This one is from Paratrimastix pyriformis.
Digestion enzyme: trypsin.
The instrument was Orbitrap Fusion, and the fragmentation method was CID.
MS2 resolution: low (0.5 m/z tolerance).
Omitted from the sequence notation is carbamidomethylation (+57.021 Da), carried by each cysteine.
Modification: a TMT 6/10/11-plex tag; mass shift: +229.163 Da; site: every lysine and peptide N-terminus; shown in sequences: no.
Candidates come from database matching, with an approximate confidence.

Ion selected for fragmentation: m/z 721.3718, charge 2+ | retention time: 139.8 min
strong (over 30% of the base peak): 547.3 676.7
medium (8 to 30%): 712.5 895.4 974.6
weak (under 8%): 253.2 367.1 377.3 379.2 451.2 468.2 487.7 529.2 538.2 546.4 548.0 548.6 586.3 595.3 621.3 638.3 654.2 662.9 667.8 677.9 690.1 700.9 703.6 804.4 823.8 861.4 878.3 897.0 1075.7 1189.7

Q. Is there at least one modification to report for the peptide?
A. The answer is no.

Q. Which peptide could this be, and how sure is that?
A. FGLPCGLTNYA
How sure: 0.99

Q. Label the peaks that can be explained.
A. [(253.2, "y2"), (367.1, "y3"), (377.3, "b1"), (451.2, "y4-NH3"), (468.2, "y4"), (529.2, "b3-H2O"), (547.3, "b3"), (712.5, "parent-H2O^2"), (804.4, "b5"), (861.4, "b6"), (878.3, "y8-NH3"), (895.4, "y8"), (974.6, "b7"), (1075.7, "b8"), (1189.7, "b9")]